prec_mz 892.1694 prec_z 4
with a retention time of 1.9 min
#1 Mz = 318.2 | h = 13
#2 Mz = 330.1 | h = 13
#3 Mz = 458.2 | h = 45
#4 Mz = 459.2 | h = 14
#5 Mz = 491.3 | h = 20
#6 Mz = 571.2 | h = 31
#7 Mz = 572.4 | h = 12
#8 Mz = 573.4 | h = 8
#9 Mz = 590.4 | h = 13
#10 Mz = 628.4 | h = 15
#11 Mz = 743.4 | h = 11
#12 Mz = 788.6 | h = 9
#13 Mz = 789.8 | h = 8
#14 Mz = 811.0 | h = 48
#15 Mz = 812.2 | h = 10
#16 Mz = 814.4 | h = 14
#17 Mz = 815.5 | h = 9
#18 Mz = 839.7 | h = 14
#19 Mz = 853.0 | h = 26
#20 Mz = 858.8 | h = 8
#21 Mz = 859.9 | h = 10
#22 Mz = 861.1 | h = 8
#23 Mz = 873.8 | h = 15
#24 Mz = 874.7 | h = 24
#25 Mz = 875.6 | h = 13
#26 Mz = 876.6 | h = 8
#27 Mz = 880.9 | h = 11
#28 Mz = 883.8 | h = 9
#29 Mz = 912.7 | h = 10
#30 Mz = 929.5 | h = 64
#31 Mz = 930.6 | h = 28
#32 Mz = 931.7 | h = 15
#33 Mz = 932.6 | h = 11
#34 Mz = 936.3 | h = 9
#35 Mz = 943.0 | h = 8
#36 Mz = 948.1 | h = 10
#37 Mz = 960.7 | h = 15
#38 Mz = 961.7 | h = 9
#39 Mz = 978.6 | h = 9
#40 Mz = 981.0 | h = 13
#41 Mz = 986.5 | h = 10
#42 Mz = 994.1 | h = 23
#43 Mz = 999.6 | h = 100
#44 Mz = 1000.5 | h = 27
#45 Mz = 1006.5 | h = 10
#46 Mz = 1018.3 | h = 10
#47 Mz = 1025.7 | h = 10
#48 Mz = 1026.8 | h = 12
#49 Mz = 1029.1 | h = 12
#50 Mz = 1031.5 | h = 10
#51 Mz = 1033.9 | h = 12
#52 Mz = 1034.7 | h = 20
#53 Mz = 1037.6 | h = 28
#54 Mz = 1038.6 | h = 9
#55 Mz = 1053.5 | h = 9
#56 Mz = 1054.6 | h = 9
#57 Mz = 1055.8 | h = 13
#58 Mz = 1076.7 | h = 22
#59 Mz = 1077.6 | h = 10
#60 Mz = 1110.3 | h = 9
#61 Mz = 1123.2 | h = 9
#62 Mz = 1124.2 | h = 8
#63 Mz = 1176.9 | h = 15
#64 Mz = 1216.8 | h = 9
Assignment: C(pyrocam)WQLGDANPILFIHDVGAGGLSNAM(ox)PELVSDGGR
Match probability: 35%
Competing matches: none close
Labelled peaks:
b2	330.1
b3	458.2
b3 13C	459.2
y5	491.3
b4	571.2
b4 13C	572.4
y6	590.4
b5	628.4
b6	743.4
y16++	788.6
b7 or y8-H2O	814.4
y9	929.5
y9 13C	930.6
b17++	960.7
y30+++	999.6
b20++	1053.5
y10	1076.7
y10 13C	1077.6

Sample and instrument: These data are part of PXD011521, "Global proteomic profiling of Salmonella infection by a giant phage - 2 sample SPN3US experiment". Digestion was done with trypsin. Acquisition was done on LTQ Orbitrap Velos. Fragments were measured at unit resolution, so match them within 0.5 m/z.